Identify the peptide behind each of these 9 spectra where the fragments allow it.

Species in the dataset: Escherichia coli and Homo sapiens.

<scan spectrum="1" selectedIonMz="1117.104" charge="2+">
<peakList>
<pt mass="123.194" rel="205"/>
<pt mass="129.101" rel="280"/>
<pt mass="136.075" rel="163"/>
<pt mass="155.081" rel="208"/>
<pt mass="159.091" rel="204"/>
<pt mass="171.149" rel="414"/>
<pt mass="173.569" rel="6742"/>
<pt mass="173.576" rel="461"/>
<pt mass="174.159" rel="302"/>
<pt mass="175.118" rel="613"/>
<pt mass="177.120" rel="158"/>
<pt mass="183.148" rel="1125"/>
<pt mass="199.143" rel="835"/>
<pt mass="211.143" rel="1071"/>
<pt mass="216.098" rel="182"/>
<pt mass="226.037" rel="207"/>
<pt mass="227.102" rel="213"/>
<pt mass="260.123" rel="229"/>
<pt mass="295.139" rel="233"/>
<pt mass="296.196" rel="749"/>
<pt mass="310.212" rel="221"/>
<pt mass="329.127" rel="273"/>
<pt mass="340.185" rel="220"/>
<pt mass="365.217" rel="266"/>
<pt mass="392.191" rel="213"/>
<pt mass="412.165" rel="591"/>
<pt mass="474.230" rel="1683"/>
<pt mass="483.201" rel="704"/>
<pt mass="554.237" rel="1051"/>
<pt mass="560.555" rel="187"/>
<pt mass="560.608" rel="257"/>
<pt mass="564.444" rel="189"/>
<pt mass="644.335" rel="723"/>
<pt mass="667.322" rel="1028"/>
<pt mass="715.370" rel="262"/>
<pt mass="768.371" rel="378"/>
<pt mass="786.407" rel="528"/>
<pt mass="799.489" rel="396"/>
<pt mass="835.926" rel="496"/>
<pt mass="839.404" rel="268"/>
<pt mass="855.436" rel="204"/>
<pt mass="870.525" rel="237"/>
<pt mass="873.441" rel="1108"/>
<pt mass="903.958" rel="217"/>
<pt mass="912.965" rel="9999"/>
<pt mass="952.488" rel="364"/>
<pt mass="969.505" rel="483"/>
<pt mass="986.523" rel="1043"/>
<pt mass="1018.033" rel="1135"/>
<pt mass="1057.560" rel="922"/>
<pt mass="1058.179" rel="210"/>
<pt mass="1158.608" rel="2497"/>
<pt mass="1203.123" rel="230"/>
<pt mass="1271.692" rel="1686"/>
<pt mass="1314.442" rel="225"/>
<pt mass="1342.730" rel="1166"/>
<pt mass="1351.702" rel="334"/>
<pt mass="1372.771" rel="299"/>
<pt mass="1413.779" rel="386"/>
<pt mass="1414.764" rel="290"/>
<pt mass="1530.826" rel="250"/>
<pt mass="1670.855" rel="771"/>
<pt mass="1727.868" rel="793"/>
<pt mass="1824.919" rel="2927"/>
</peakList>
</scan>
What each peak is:
175.118,y1 +R
474.230,y4 +PSD
644.335,y6 +GL
715.370,y7 +A
786.407,y8 +A
873.441,y9 +S
986.523,y10 +L
1057.560,y11 +A
1158.608,y12 +T
1271.692,y13 +I
1342.730,y14 +A
1670.855,y17 +PC[Carbamidomethyl]A
835.926,y17++
1727.868,y18 +G
1824.919,y19 +P
912.965,y19++
969.505,y20++ +L
1018.033,y21++ +P
199.143,b2 +VV
296.196,b3 +P
855.436,y9-H2O
903.958,y19-H2O++
171.149,a2
155.081,int(PG)
183.148,int(PL-CO)
211.143,int(PL)
310.212,int(VPL)
329.127,int(PC[Carbamidomethyl]A)
365.217,int(PLPG)
412.165,int(PGPC[Carbamidomethyl])
483.201,int(PGPC[Carbamidomethyl]A)
554.237,int(PGPC[Carbamidomethyl]AA)
Peptide candidates:
* VVPLPGPC[Carbamidomethyl]AAITALSAAGLPSDR [firm, 99%]
Modified residues: carbamidomethylation on C8 | Precursor neutral mass: 2232.193 Da

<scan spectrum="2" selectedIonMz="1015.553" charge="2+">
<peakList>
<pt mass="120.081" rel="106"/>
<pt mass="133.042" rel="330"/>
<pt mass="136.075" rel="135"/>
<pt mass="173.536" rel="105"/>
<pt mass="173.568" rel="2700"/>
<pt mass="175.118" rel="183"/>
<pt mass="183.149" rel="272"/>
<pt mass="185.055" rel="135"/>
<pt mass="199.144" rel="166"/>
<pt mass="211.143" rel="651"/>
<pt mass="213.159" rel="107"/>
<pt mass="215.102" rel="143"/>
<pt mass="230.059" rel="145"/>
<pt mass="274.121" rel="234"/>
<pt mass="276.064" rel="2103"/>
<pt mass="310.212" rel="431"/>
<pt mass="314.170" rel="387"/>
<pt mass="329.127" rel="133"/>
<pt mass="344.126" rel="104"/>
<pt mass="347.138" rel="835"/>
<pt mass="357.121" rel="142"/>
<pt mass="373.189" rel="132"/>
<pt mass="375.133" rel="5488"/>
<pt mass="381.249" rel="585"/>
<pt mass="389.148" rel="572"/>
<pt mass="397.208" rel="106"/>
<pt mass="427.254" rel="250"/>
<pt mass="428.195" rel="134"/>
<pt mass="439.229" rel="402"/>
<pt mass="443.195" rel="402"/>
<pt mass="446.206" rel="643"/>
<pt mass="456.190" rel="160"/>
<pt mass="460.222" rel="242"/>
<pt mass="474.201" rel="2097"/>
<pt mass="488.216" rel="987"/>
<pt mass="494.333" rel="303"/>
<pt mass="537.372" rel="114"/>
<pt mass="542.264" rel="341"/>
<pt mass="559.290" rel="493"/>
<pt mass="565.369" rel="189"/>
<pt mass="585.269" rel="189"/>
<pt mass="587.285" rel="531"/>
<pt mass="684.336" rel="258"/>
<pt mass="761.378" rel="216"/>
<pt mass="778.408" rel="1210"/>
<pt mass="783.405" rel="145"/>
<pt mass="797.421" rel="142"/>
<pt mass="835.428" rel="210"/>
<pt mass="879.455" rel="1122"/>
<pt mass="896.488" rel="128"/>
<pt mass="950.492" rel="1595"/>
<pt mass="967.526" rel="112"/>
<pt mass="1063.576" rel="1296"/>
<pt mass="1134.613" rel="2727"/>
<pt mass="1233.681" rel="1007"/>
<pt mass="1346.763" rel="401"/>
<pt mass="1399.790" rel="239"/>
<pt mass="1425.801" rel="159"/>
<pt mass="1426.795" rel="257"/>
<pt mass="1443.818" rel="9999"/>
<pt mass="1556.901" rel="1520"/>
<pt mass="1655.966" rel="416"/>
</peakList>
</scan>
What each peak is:
175.118,y1 +R
439.229,y3 +YT
778.408,y6 +PIE
879.455,y7 +T
950.492,y8 +A
1063.576,y9 +I
1134.613,y10 +A
1233.681,y11 +V
1346.763,y12 +L
1443.818,y13 +P
1556.901,y14 +L
1655.966,y15 +V
276.064,b2 +C[Carbamidomethyl]D
375.133,b3 +V
474.201,b4 +V
587.285,b5 +L
684.336,b6 +P
797.421,b7 +L
896.488,b8 +V
967.526,b9 +A
761.378,y6-NH3
1425.801,y13-H2O
1426.795,y13-NH3
357.121,b3-H2O
456.190,b4-H2O
133.042,a1
347.138,a3
446.206,a4
559.290,a5
183.149,int(LP-CO)
199.144,int(VV)
211.143,int(LP)
213.159,int(VL)
215.102,int(DV)
310.212,int(VLP)
314.170,int(DVV)
381.249,int(PLVA)
427.254,int(DVVL)
494.333,int(PLVAI)
565.369,int(PLVAIA)
136.075,Y immonium
Peptide candidates:
* C[Carbamidomethyl]DVVLPLVAIATPIEYTR [firm, 99%]
Modified residues: carbamidomethylation on C1 | Precursor neutral mass: 2029.091 Da

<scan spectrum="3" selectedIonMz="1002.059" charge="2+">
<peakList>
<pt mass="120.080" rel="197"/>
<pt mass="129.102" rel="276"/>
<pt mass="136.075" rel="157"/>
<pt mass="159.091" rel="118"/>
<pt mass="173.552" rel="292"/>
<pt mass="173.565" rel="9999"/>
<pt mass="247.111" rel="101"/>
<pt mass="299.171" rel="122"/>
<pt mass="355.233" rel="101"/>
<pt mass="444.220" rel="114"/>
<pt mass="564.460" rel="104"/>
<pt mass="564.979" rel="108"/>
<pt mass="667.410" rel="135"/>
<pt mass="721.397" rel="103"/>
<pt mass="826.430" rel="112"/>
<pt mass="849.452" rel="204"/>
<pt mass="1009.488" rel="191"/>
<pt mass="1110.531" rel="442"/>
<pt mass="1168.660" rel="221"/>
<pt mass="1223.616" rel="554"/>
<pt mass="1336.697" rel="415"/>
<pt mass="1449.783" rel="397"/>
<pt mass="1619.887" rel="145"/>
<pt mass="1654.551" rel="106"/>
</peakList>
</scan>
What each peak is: no assignments
Peptide candidates: no confident match
Precursor neutral mass: 2002.103 Da

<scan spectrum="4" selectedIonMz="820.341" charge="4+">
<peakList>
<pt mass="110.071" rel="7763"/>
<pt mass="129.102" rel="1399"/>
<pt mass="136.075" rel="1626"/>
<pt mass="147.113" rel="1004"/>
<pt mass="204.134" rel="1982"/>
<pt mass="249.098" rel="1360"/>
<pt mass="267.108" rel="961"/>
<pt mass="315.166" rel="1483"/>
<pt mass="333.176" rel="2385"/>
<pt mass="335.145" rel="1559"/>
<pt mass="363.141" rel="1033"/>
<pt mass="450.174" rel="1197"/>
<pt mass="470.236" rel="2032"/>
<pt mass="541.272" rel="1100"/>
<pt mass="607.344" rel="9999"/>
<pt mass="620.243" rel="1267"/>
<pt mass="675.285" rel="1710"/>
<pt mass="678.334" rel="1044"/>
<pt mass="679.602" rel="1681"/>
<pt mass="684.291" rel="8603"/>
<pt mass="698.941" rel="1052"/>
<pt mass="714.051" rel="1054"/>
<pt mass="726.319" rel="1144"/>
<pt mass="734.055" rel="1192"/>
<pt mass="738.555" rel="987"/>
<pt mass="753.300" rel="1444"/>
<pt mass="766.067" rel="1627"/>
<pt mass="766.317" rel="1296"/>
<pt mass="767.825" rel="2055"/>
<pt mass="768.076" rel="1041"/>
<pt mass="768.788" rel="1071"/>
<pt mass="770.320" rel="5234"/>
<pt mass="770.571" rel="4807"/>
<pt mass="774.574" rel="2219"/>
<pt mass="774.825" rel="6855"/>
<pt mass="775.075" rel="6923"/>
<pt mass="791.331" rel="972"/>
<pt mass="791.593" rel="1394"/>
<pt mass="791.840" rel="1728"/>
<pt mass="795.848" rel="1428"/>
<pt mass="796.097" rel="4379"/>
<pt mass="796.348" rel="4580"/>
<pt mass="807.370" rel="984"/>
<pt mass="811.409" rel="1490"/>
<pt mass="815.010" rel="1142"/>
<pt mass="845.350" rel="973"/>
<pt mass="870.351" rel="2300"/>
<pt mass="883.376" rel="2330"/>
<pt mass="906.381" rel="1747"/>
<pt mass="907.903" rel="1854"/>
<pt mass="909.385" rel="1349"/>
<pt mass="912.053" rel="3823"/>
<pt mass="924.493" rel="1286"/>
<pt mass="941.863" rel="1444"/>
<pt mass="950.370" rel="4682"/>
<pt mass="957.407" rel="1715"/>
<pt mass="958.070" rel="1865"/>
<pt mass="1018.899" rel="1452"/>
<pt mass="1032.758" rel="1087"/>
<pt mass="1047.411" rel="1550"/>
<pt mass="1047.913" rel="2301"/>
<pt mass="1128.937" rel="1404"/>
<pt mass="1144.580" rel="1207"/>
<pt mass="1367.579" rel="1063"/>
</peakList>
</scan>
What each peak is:
147.113,y1 +K
204.134,y2 +G
333.176,y3 +E
470.236,y4 +H
541.272,y5 +A
678.334,y6 +H
807.370,y7 +E
1367.579,y11
684.291,y11++
950.370,y16++
1018.899,y17++ +H
679.602,y17+++
1047.411,y18++ +G
1128.937,y19++ +Y
909.385,b7
770.320,b12++
129.102,y1-H2O
315.166,y3-H2O
675.285,y11-H2O++
941.863,y16-NH3++
811.409,b7-H3PO4
924.493,b8-H3PO4
1144.580,b10-H3PO4
795.848,precursor-H3PO4++++
249.098,int(EH-H2O)
267.108,int(EH)
110.071,H immonium
136.075,Y immonium
796.097,precursor-H3PO4++++ M+1
796.348,precursor-H3PO4++++ M+2
1047.913,y18++ M+1
Peptide candidates:
* LTNHS[Phospho]LYLYGHC[Carbamidomethyl]AEGDC[Carbamidomethyl]REDEHAHEGK [fair, 70%]
* LT[Phospho]NHSLYLYGHC[Carbamidomethyl]AEGDC[Carbamidomethyl]REDEHAHEGK [speculative, 25%]
Too few site-determining ions to place the modification firmly.
Precursor neutral mass: 3277.335 Da

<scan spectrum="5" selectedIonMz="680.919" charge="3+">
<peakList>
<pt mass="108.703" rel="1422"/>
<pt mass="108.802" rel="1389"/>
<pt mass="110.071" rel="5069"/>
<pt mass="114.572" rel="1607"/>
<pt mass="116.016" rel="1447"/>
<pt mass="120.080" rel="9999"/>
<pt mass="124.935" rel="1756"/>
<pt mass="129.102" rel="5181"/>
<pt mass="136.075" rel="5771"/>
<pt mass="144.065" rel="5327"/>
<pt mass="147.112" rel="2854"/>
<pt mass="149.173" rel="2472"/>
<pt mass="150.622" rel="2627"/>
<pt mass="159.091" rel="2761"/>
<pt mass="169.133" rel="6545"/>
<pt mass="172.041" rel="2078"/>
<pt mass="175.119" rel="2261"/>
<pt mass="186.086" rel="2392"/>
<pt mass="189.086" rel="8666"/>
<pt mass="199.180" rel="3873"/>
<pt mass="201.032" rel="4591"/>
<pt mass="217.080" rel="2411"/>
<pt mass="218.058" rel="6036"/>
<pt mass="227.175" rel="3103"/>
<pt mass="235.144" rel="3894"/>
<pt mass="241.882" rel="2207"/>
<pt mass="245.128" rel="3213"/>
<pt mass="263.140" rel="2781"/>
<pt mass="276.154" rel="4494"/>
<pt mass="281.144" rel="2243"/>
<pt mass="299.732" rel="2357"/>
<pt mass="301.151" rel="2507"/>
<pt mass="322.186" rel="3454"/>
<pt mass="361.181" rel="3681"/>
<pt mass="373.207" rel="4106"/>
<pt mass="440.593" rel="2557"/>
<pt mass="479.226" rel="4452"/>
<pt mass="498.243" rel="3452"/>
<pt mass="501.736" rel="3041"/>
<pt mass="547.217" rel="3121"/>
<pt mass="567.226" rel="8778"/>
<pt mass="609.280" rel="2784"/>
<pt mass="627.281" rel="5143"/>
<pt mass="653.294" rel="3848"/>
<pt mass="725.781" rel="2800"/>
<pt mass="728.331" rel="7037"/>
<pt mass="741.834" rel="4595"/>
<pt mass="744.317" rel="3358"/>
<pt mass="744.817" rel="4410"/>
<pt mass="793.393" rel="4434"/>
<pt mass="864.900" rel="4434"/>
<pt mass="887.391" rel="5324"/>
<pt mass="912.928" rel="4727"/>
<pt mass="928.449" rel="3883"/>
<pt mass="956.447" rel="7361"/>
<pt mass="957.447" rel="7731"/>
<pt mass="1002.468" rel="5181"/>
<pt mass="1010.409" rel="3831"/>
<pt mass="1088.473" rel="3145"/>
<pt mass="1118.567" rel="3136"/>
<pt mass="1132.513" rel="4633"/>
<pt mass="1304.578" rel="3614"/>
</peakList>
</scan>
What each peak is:
175.119,y1 +R
361.181,y3 +EG
498.243,y4 +H
627.281,y5 +E
728.331,y6 +T
928.449,y8 +SI
1088.473,y9 +C[Carbamidomethyl]
218.058,b2 +GC[Carbamidomethyl]
609.280,y5-H2O
1304.578,y11-H3PO4
110.071,H immonium
120.080,F immonium
Peptide candidates:
* GC[Carbamidomethyl]FGGC[Carbamidomethyl]S[Phospho]FC[Carbamidomethyl]SITEHEGR [firm, 98%]
Modified residues: carbamidomethylation on C2, carbamidomethylation on C6, phosphorylation on S7 and carbamidomethylation on C9 | Precursor neutral mass: 2039.735 Da

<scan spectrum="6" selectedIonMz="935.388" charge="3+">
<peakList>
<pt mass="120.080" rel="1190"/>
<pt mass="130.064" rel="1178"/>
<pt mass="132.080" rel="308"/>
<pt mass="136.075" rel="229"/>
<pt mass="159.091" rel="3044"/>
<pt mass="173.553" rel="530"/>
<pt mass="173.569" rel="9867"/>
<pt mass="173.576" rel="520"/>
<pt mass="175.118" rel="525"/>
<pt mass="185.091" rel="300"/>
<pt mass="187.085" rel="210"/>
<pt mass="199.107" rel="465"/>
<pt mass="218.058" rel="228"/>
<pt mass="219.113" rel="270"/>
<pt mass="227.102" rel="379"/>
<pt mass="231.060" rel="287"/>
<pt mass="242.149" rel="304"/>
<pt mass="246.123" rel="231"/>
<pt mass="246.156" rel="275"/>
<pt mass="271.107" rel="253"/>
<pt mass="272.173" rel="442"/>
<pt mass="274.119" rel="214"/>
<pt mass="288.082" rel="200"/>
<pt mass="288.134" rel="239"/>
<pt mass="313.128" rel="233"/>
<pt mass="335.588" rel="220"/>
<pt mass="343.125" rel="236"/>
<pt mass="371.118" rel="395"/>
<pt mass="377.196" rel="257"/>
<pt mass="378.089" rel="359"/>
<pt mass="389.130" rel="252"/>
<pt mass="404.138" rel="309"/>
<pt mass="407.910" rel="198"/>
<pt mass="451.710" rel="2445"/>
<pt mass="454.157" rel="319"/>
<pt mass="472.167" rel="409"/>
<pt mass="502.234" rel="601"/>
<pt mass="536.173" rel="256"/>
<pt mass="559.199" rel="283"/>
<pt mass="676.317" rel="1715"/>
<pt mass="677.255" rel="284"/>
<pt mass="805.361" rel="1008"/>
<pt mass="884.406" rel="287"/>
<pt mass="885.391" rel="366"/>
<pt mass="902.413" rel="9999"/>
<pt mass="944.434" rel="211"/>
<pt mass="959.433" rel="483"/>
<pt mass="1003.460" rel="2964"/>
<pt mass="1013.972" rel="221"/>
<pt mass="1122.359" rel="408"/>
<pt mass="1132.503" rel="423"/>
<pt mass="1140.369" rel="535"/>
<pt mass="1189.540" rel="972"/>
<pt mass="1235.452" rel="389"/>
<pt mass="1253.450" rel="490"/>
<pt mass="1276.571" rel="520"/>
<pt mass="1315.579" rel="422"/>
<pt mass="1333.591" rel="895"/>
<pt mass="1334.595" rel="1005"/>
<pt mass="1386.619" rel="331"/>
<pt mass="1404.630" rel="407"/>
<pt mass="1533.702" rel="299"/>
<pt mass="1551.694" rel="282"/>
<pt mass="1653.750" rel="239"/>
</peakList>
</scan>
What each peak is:
175.118,y1 +R
246.156,y2 +A
377.196,y3 +M
676.317,y6 +GNQ
805.361,y7 +E
902.413,y8 +P
451.710,y8++
1003.460,y9 +T
502.234,y9++
1189.540,y10 +W
1276.571,y11 +S
1333.591,y12 +G
1404.630,y13 +A
1551.694,y14 +F
231.060,b2 +DD
288.082,b3 +G
389.130,b4 +T
1140.369,b10
1253.450,b11 +I
884.406,y8-H2O
885.391,y8-NH3
1315.579,y12-H2O
1386.619,y13-H2O
371.118,b4-H2O
472.167,b5-H2O
559.199,b6-H2O
1122.359,b10-H2O
1235.452,b11-H2O
199.107,int(TP)
218.058,int(C[Carbamidomethyl]G)
219.113,int(FA)
227.102,int(PE)
246.123,int(SW-CO)
274.119,int(SW)
288.134,int(WT)
378.089,int(C[Carbamidomethyl]GC[Carbamidomethyl])
404.138,int(GC[Carbamidomethyl]W)
120.080,F immonium
159.091,W immonium
1334.595,y12 M+1
Peptide candidates:
* DDGTTSC[Carbamidomethyl]GC[Carbamidomethyl]WIFAGSWTPEGNQMAR [firm, 99%]
Modified residues: carbamidomethylation on C7 and carbamidomethylation on C9 | Precursor neutral mass: 2803.142 Da

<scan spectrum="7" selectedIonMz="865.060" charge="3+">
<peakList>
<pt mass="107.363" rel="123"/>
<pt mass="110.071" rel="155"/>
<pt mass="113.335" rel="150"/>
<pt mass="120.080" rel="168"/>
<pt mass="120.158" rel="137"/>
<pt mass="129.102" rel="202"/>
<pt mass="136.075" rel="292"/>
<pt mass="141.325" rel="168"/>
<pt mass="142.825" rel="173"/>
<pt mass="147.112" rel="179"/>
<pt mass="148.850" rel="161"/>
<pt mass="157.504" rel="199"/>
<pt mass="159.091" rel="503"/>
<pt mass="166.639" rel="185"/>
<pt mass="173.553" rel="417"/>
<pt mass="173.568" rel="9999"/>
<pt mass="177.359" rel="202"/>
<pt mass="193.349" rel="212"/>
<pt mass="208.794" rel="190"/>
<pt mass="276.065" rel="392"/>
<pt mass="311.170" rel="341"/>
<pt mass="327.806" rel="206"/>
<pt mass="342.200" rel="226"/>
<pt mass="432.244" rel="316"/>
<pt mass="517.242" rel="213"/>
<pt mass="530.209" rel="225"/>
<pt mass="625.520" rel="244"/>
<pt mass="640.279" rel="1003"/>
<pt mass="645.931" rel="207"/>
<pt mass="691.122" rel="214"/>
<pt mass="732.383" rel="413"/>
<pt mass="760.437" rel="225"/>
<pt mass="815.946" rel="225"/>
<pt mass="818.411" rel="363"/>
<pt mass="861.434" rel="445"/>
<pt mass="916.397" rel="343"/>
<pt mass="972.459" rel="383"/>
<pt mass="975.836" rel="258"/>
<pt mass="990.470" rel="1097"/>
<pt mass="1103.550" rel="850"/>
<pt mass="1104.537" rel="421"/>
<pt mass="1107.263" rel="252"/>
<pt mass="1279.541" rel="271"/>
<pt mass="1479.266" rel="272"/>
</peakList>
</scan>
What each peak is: no assignments
Peptide candidates: unidentified
Precursor neutral mass: 2592.158 Da

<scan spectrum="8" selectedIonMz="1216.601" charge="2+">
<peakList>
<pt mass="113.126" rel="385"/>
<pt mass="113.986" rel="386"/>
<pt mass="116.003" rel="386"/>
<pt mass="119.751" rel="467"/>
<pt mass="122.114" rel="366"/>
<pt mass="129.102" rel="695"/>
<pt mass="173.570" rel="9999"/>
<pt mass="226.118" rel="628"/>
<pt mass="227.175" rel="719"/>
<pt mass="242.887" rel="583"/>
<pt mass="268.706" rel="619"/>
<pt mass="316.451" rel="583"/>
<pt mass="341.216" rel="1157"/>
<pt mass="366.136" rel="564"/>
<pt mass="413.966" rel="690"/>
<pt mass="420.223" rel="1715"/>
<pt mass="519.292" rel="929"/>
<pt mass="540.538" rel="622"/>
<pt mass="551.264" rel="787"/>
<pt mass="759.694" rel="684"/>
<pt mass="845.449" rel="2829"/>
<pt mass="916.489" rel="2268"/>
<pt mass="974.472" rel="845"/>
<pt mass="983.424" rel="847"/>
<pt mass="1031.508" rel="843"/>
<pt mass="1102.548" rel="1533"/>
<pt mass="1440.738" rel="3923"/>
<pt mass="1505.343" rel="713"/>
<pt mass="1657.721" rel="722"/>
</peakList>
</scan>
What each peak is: no assignments
Peptide candidates: not identified
Precursor neutral mass: 2431.187 Da

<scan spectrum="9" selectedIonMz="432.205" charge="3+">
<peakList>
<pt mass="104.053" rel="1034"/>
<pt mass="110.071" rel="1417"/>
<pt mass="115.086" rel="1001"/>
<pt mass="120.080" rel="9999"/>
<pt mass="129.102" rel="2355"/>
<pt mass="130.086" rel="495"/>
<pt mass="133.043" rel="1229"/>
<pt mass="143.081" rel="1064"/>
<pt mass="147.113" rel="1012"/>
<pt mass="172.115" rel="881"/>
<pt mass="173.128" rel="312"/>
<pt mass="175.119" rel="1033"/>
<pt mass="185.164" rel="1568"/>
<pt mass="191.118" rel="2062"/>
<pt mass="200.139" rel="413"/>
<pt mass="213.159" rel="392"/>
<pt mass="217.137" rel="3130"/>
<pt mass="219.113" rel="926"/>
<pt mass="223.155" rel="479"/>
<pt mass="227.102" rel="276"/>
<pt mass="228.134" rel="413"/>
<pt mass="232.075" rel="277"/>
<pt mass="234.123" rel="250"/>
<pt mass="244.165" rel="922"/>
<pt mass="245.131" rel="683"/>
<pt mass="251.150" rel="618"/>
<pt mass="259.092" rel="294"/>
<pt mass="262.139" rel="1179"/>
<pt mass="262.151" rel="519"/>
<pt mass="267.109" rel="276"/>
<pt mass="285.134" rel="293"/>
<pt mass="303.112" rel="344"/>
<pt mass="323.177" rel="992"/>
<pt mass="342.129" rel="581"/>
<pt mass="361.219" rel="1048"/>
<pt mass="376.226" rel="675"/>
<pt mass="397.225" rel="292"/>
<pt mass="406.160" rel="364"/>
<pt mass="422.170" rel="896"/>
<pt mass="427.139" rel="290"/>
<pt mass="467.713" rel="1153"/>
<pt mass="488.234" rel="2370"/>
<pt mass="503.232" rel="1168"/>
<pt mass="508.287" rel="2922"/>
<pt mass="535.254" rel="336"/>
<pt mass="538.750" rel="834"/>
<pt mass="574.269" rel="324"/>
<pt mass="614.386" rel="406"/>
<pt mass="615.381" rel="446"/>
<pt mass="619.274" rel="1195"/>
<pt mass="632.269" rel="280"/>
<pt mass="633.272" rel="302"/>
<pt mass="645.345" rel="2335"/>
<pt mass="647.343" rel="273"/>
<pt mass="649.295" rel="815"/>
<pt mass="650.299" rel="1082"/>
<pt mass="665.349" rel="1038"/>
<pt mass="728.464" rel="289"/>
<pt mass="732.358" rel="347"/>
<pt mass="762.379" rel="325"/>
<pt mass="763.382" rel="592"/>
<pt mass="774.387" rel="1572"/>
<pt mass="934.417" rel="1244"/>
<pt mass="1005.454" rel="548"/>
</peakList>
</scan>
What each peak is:
175.119,y1 +R
262.151,y2 +S
361.219,y3 +V
508.287,y4 +F
645.345,y5 +H
323.177,y5++
774.387,y6 +E
1005.454,y8 +AC[Carbamidomethyl]
503.232,y8++
538.750,y9++ +A
574.269,y10++ +A
219.113,b2 +FA
191.118,a2
115.086,int(AA-CO)
143.081,int(AA)
232.075,int(AC[Carbamidomethyl])
267.109,int(EH)
285.134,int(HF)
303.112,int(AAC[Carbamidomethyl])
427.139,int(C[Carbamidomethyl]EH)
110.071,H immonium
120.080,F immonium
133.043,C(cam) immonium
Peptide candidates:
* FAAAC[Carbamidomethyl]EHFVSR [firm, 99%]
Modified residues: carbamidomethylation on C5 | Precursor neutral mass: 1293.593 Da